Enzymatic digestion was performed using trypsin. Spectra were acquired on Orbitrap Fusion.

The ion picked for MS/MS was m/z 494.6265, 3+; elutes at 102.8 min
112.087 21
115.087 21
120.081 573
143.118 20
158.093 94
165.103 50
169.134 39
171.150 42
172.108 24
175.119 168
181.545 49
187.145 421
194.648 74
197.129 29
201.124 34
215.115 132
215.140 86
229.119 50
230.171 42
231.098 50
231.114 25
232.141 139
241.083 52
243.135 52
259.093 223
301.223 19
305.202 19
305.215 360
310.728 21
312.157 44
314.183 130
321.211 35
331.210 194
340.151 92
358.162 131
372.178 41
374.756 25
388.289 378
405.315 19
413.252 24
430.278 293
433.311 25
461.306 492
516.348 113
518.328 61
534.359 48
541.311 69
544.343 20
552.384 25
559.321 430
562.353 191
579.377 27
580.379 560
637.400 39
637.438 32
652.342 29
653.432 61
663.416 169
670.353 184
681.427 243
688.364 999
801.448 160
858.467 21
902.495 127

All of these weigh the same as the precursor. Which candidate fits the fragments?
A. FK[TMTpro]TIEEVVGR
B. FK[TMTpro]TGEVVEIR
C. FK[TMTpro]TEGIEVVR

The answer is FK[TMTpro]TIEEVVGR, option A. b and y ions matched in the spectrum: 10 for A, 5 for B and 5 for C.

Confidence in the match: almost certain, 99%
Fragment ions: 112.087 is immonium R-NH3; 120.081 is immonium F; 158.093 is y1-NH3+; 175.119 is y1+; 187.145 is TI-CO internal; 197.129 is TI-H2O internal; 201.124 is EV-CO internal; 215.115 is y2-NH3+; 215.140 is TI internal; 229.119 is EV internal; 231.098 is EE-CO internal; 232.141 is y2+; 241.083 is EE-H2O internal; 243.135 is IE internal; 259.093 is EE internal; 305.215 is whole tag; 314.183 is y3-NH3+; 331.210 is y3+; 340.151 is EEV-H2O internal; 358.162 is EEV internal; 372.178 is IEE internal; 413.252 is y4-NH3+; 430.278 is y4+; 516.348 is K[TMTpro]T-H2O internal; 534.359 is K[TMTpro]T internal; 541.311 is y5-H2O+; 552.384 is a2+; 559.321 is y5+; 580.379 is b2+; 653.432 is a3+; 663.416 is b3-H2O+; 670.353 is y6-H2O+; 681.427 is b3+; 688.364 is y6+; 801.448 is y7+; 902.495 is y8+